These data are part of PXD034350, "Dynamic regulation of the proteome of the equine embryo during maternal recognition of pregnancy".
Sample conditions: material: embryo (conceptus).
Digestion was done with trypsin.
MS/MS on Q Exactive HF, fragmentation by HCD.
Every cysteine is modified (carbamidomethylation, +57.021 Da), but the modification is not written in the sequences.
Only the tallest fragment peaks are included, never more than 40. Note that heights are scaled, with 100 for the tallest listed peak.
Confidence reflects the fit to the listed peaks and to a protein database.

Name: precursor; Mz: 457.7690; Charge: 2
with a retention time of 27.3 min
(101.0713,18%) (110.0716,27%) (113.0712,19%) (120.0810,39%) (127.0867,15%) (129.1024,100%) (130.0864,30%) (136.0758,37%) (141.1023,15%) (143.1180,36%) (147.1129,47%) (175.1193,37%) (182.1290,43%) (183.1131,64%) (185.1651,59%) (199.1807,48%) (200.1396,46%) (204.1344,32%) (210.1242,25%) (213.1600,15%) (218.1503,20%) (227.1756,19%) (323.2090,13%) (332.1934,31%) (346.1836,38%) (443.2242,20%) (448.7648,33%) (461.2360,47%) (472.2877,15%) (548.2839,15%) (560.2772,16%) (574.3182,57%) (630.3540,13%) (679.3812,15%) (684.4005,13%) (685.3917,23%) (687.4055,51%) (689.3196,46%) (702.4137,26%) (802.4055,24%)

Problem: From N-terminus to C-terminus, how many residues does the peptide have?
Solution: A total of 8 residues.

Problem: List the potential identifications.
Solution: QVLLENAK 99%

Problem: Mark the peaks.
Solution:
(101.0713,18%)[a1] (110.0716,27%)[none] (113.0712,19%)[none] (120.0810,39%)[none] (127.0867,15%)[none] (129.1024,100%)[y1-H2O] (130.0864,30%)[y1-NH3] (136.0758,37%)[none] (141.1023,15%)[none] (143.1180,36%)[none] (147.1129,47%)[y1] (175.1193,37%)[none] (182.1290,43%)[none] (183.1131,64%)[none] (185.1651,59%)[none] (199.1807,48%)[none] (200.1396,46%)[a2] (204.1344,32%)[none] (210.1242,25%)[b2-H2O] (213.1600,15%)[none] (218.1503,20%)[y2] (227.1756,19%)[none] (323.2090,13%)[b3-H2O] (332.1934,31%)[y3] (346.1836,38%)[none] (443.2242,20%)[y4-H2O] (448.7648,33%)[precursor-H2O^2+] (461.2360,47%)[y4] (472.2877,15%)[none] (548.2839,15%)[none] (560.2772,16%)[none] (574.3182,57%)[y5] (630.3540,13%)[none] (679.3812,15%)[b6-H2O] (684.4005,13%)[none] (685.3917,23%)[none] (687.4055,51%)[y6] (689.3196,46%)[none] (702.4137,26%)[none] (802.4055,24%)[none]

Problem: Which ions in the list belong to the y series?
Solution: y1, y2, y3, y4, y5 and y6.

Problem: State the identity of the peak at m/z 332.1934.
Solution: m/z: 332.1934 | Ion: y3 | Description: the last 3 residues (NAK), charge 1+